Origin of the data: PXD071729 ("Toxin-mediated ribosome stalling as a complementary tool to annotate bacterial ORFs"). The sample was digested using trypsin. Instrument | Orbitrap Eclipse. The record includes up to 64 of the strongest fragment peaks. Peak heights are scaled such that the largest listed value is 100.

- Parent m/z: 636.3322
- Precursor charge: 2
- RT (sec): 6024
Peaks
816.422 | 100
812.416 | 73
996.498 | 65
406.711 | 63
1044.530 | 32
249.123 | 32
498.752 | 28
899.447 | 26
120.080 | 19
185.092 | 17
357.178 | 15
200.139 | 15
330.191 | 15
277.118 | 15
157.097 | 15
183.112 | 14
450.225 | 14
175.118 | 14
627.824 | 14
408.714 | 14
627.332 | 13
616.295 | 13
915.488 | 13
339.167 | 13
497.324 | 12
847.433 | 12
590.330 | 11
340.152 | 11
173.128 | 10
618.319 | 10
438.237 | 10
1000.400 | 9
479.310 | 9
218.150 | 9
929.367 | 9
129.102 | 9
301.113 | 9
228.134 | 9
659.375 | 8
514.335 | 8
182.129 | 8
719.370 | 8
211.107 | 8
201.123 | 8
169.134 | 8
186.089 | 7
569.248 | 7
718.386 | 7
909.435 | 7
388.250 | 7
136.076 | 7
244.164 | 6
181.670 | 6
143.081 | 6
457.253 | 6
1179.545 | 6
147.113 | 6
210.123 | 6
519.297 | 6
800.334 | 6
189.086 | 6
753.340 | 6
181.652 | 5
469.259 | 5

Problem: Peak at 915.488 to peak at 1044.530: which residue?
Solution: The gap comes to 129.042. The residue that fits is glutamate (E), residue mass 129.043.

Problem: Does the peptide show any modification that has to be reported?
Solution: Negative.

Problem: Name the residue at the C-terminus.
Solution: R = arginine.

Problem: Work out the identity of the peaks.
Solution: 175.118 -> y1, 200.139 -> a2, 210.123 -> b2-H2O, 211.107 -> b2-NH3, 228.134 -> b2, 339.167 -> b3-H2O, 340.152 -> b3-NH3, 357.178 -> b3, 408.714 -> y7^2, 438.237 -> b4-H2O, 618.319 -> y5, 627.332 -> parent-H2O^2, 627.824 -> parent-NH3^2, 719.370 -> y6, 816.422 -> y7, 915.488 -> y8, 1044.530 -> y9

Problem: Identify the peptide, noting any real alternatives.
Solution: QVEVPTEVSQR
Probability: 0.99
Other contenders: none found
Likely also present: FEPSPVEDQPK (2+, m/z 636.81): 147.113 -> y1, 244.164 -> y2, 277.118 -> b2, 616.295 -> y5, 812.416 -> y7, 899.447 -> y8, 996.498 -> y9